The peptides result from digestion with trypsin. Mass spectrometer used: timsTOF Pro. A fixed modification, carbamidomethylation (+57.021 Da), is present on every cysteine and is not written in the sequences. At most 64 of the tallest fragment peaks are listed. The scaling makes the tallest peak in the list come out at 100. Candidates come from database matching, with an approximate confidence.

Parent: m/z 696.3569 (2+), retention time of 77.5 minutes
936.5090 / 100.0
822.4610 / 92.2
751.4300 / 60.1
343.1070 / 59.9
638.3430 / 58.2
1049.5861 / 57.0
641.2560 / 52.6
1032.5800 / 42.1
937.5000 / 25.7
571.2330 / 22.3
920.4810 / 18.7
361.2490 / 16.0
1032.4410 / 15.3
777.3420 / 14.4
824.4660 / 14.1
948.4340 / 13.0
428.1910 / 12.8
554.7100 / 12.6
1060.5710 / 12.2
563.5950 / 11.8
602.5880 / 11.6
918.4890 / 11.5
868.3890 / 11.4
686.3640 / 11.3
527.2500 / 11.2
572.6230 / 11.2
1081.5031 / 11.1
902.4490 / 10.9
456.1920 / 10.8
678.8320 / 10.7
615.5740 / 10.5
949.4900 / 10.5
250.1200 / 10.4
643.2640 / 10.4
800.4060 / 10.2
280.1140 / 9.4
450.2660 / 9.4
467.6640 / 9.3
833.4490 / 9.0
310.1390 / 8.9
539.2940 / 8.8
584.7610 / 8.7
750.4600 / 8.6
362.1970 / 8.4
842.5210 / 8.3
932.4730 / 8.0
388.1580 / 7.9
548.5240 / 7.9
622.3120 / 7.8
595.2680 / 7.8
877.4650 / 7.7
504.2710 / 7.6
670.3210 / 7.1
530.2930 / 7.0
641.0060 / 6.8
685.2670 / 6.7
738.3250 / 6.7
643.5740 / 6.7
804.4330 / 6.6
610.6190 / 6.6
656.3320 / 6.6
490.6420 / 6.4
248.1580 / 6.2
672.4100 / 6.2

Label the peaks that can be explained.
248.1580 = y2 +TK; 361.2490 = y3 +L; 638.3430 = y5 +NY; 751.4300 = y6 +I; 822.4610 = y7 +A; 936.5090 = y8 +N; 1049.5861 = y9 +L; 343.1070 = b3 +[Gln->pyro-Glu]-QAC; 456.1920 = b4 +L; 641.2560 = b6 +NA; 868.3890 = b8 +IN; 918.4890 = y8-18; 1032.5800 = y9-17; 428.1910 = a4

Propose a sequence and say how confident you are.
* [Gln->pyro-Glu]-QACLNAINYLTK [0.99]

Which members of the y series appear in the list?
y2, y3, y5, y6, y7, y8 and y9.

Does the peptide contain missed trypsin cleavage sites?
Zero.